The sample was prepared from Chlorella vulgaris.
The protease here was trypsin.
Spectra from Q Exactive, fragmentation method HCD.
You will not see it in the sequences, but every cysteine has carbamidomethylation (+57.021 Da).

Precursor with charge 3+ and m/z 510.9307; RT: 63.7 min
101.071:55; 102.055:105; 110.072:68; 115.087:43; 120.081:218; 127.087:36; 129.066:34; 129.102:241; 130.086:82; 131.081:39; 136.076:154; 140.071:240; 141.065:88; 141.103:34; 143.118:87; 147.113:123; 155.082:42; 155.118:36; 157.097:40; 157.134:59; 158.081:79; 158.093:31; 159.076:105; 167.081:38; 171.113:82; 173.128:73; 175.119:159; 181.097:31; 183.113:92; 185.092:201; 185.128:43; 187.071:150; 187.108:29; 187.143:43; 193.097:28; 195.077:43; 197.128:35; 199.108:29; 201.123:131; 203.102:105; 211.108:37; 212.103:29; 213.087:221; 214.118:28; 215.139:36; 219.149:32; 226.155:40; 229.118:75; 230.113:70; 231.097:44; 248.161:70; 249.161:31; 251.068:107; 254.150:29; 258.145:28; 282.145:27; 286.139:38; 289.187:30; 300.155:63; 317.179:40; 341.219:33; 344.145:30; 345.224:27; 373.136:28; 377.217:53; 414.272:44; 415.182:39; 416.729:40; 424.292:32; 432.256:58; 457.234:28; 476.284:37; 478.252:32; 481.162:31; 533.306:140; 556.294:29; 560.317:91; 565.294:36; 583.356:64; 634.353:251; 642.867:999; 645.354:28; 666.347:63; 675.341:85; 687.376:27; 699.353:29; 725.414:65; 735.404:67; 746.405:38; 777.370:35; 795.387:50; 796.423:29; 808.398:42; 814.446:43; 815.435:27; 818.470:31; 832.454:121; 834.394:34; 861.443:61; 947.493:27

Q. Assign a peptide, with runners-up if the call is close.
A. ADIDAVNPTTGVTTR
How sure: very strong, 99%

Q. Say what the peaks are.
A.
158.093  y1-17
159.076  a2
175.119  y1
187.071  b2
282.145  b3-18
300.155  b3
377.217  y3
415.182  b4
416.729  y8^2
476.284  y4
533.306  y5
634.353  y6
735.404  y7
814.446  y8-18
815.435  y8-17
832.454  y8

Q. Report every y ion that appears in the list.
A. y1, y3, y4, y5, y6, y7 and y8.

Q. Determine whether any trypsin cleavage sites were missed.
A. Zero missed sites.

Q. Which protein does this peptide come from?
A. Uncharacterized protein (D9Q98_006680, A0A9D4TKM9), residues 187 to 201.